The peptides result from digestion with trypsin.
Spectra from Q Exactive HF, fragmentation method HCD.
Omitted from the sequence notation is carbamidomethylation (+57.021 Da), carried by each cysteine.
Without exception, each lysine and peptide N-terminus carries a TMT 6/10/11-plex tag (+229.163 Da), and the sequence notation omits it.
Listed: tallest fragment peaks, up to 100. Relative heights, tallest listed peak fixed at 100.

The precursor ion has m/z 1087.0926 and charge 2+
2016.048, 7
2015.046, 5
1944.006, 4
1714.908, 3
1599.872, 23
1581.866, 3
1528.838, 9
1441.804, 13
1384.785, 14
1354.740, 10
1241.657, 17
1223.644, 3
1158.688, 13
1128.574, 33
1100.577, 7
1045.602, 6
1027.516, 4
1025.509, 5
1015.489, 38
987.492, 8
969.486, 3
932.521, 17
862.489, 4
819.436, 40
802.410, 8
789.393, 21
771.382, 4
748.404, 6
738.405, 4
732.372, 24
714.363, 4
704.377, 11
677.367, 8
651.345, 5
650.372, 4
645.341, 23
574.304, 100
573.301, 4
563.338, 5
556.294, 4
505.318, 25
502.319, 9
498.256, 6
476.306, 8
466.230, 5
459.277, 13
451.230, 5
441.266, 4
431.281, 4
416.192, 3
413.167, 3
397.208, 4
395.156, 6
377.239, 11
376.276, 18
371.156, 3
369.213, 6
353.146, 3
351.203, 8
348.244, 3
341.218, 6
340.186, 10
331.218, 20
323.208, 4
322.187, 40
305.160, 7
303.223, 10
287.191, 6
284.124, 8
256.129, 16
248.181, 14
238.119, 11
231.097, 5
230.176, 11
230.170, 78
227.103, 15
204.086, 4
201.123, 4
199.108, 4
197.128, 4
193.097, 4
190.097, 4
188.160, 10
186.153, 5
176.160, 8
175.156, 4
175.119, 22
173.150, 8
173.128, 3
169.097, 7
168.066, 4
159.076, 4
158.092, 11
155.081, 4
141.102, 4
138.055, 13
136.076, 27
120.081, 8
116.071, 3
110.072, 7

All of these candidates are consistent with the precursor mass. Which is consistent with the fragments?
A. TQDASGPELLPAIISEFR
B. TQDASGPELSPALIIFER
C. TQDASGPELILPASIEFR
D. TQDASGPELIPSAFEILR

Answer: C

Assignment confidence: confident, 99%
Marked peaks: 120.081 (imm. F) | 141.102 (PA-28 internal) | 155.081 (GP internal) | 158.092 (y1-17) | 159.076 (AS internal) | 169.097 (PA internal) | 173.128 (SI-28 internal) | 175.119 (y1) | 199.108 (PE-28 internal) | 201.123 (SI internal) | 227.103 (PE internal) | 230.170 (cleaved tag) | 238.119 (PAS-18 internal) | 256.129 (PAS internal) | 284.124 (GPE internal) | 303.223 (a1) | 305.160 (y2-17) | 322.187 (y2) | 331.218 (b1) | 340.186 (PEL internal) | 369.213 (LPAS internal) | 371.156 (SGPE internal) | 397.208 (GPEL internal) | 431.281 (a2) | 441.266 (b2-18) | 451.230 (y3) | 459.277 (b2) | 498.256 (PASIE internal) | 556.294 (b3-18) | 574.304 (b3) | 645.341 (b4) | 651.345 (y5) | 704.377 (y6-18) | 714.363 (b5-18) | 732.372 (b5) | 771.382 (b6-18) | 789.393 (b6) | 802.410 (y7-17) | 819.436 (y7) | 932.521 (y8) | 987.492 (a8) | 1015.489 (b8) | 1045.602 (y9) | 1100.577 (a9) | 1128.574 (b9) | 1158.688 (y10) | 1223.644 (b10-18) | 1241.657 (b10) | 1354.740 (b11) | 1384.785 (y12) | 1441.804 (y13) | 1528.838 (y14) | 1581.866 (y15-18) | 1599.872 (y15) | 1714.908 (y16)